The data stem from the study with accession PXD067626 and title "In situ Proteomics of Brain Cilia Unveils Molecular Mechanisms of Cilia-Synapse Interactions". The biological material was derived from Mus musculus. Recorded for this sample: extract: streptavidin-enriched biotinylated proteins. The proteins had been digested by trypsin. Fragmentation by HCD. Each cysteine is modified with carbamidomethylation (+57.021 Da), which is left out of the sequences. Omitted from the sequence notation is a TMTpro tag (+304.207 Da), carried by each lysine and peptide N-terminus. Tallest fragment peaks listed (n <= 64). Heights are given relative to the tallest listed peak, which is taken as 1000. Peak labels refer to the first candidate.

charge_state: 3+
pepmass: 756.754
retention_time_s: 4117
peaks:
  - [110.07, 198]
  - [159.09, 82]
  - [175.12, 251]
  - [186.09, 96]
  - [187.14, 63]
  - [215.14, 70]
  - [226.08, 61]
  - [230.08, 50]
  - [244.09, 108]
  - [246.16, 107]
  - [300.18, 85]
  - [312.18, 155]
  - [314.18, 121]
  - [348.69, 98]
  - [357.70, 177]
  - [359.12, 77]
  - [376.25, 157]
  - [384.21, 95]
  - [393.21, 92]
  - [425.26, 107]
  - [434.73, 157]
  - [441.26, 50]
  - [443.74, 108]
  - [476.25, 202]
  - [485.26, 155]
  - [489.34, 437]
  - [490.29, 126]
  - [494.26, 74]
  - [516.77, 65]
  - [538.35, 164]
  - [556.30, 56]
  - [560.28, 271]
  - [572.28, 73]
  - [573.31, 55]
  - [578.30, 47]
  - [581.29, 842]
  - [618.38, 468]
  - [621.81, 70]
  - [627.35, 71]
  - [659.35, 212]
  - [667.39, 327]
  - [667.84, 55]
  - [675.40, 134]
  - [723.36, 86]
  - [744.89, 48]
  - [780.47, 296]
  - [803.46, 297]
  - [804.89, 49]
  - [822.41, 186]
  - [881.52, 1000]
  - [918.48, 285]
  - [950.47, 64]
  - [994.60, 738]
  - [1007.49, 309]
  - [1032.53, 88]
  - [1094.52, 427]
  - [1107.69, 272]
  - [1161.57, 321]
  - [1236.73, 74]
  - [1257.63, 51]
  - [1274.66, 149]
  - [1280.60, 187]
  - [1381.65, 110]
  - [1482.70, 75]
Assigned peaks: y1 +R (175.12), y2 +H (312.18), y3 +I (425.26), y4 +L (538.35), y5 +E (667.39), y6 +L (780.47), y7 +T (881.52), y7^2 (441.26), y8 +I (994.60), y9 +L (1107.69), y10 +E (1236.73), b1 +A (376.25), b2 +I (489.34), b3 +E (618.38), b4 +G (675.40), b5 +Q (803.46), b6 +D (918.48), b7 +N (1032.53), b8 +E (1161.57), b9 +L (1274.66), b9-NH3 (1257.63), GQ internal (186.09), IT-CO internal (187.14), IT internal (215.14), DN internal (230.08), QD internal (244.09), DNE internal (359.12), immonium H (110.07)
Putative peptide: AIEGQDNELITLELIHR 99%
Formula: C93[13C]7H167N25[15N]2O32 | Calculated mass: 2267.2446 Da | Intensity explained: 56% | Taxon: Mus musculus | Neutral mass: 2267.240 Da | Cleavage: one end was not made by the enzyme | Order not shown by the fragments: none